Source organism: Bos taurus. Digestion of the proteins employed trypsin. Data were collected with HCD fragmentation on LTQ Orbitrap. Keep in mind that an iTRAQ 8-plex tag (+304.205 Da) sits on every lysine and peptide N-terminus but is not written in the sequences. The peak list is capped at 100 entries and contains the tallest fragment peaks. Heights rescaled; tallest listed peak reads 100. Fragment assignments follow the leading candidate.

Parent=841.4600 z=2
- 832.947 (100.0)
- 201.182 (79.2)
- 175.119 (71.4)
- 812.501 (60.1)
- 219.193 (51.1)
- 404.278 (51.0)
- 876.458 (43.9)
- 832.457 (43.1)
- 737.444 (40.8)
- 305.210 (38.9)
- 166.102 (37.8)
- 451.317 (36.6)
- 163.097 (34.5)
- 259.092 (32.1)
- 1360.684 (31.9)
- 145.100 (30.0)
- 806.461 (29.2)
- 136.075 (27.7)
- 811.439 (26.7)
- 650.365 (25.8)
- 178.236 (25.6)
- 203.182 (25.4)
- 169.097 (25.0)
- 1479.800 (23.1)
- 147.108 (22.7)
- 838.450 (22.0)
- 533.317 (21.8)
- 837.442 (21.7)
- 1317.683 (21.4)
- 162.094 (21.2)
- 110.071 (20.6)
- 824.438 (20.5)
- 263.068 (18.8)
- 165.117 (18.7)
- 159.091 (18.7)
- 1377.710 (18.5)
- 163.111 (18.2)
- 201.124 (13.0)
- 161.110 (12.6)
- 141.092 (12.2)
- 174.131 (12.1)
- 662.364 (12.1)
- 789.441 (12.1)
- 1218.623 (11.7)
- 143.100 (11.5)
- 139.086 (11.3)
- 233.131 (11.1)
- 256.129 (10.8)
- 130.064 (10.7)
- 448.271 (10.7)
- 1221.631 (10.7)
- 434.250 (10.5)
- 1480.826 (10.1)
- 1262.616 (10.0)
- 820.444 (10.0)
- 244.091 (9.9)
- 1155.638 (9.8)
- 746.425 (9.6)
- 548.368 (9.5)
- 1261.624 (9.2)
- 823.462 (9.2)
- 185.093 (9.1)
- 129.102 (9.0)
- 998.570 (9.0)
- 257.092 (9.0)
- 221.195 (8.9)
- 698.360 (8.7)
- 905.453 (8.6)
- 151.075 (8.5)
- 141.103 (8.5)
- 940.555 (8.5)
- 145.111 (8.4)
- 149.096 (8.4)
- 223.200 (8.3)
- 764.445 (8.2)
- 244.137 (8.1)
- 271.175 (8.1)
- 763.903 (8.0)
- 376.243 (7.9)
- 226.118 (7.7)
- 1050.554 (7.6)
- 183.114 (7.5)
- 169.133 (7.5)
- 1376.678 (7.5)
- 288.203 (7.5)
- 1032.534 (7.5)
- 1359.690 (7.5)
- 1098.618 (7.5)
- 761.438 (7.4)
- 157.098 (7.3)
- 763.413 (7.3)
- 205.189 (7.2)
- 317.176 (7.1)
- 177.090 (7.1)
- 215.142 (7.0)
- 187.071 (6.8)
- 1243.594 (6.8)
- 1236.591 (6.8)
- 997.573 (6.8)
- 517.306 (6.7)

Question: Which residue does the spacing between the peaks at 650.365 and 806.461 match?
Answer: Gap 156.096: arginine (R), residue mass 156.101.

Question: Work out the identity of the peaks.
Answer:
ion	m/z
y1	175.119
y2-NH3	271.175
y2	288.203
cleaved tag	305.210
y5-NH3 2+	317.176
b1	404.278
b2	533.317
y5	650.365
b3	662.364
b4	761.438
y6-NH3	789.441
y6	806.461
prec-H2O 2+	832.457
prec-NH3 2+	832.947
b5	876.458
y10-NH3	1261.624
y10-NH3 isotope	1262.616
b9-NH3	1377.710

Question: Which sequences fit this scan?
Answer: VEEVDRFSQLR 0.99

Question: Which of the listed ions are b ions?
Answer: b1, b2, b3, b4 and b5.

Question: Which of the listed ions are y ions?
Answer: y1, y2, y5 and y6.